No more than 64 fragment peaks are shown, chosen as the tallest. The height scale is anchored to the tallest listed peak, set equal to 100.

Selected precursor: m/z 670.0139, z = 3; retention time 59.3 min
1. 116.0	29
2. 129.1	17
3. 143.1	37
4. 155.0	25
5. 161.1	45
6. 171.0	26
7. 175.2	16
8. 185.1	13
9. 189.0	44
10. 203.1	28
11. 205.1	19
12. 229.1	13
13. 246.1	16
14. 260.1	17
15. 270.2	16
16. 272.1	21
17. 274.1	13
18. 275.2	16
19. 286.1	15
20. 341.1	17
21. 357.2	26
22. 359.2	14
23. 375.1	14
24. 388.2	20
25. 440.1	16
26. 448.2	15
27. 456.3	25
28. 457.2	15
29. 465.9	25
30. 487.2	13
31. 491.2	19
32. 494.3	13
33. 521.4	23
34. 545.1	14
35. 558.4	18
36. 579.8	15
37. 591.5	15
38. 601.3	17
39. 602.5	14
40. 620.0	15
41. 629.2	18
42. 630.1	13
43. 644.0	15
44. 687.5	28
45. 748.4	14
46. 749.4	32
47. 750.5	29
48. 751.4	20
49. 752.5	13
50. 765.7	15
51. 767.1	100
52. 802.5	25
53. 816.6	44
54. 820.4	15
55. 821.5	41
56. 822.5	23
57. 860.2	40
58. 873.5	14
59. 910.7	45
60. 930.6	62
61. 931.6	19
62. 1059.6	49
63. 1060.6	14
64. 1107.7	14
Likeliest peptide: STTSVC[Carbamidomethyl]LTVEGADEAVIKK
Certainty: very high
PTMs: carbamidomethylation on C6
Theoretical neutral mass: 2007.0194 Da
Mass error: +0.2 ppm
Matched intensity: 45%
Backbone bonds with an ion: 14 of 18
What each peak is: 129.1 = y1-H2O | 161.1 = a2 | 189.0 = b2 | 272.1 = b3-H2O | 275.2 = y2 | 359.2 = b4-H2O | 388.2 = y3 | 465.9 = y9^2 | 558.4 = y5 | 579.8 = y11^2 | 687.5 = y6 | 749.4 = b7 | 767.1 = y14^2 | 802.5 = y7 | 816.6 = y15^2 | 860.2 = y16^2 | 873.5 = y8 | 910.7 = y17^2 | 930.6 = y9 | 1059.6 = y10

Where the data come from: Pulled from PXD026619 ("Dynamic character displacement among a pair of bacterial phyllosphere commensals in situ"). Species listed for the study: Rhizobium sp. Leaf68 and Sphingomonas sp. Leaf257. Proteolytic enzyme: trypsin. Fragmentation was carried out by HCD, with Orbitrap Fusion as the instrument. Fragment m/z values are accurate only to about 0.5.